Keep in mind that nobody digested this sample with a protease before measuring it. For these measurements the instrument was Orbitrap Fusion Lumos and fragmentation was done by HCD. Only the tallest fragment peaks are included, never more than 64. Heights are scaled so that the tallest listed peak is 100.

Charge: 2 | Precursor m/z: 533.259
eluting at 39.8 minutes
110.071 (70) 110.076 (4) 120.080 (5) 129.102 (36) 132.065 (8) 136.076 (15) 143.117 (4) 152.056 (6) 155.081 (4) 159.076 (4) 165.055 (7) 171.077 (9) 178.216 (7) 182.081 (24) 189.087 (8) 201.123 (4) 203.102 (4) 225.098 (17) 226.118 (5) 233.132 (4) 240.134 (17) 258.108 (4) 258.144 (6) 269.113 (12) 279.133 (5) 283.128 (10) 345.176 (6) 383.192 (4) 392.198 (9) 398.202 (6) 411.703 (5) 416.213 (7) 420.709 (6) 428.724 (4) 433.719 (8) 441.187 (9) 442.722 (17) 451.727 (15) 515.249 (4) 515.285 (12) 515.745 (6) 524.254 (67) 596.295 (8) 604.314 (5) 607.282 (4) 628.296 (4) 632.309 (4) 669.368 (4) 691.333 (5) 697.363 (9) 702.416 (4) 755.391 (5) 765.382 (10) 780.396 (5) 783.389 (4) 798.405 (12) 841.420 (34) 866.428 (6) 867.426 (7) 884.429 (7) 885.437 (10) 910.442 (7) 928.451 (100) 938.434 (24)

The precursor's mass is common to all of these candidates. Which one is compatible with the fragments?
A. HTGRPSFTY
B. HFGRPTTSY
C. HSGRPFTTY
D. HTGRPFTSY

C, sequence HSGRPFTTY. Ion types: b and y; matched: 7 for A, 5 for B, 10 for C and 5 for D.

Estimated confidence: 99%
Fragment matches:
928.451: y8
110.071: immonium H
524.254: precursor-H2O++
841.420: y7
182.081: y1
225.098: b2
442.722: b8++
136.076: immonium Y
283.128: y2
765.382: b7-H2O
392.198: b7++
433.719: b8-H2O++
884.429: b8
910.442: y8-H2O
866.428: b8-H2O
120.080: immonium F
755.391: a7
783.389: b7
203.102: internal-TT
383.192: b7-H2O++
628.296: y5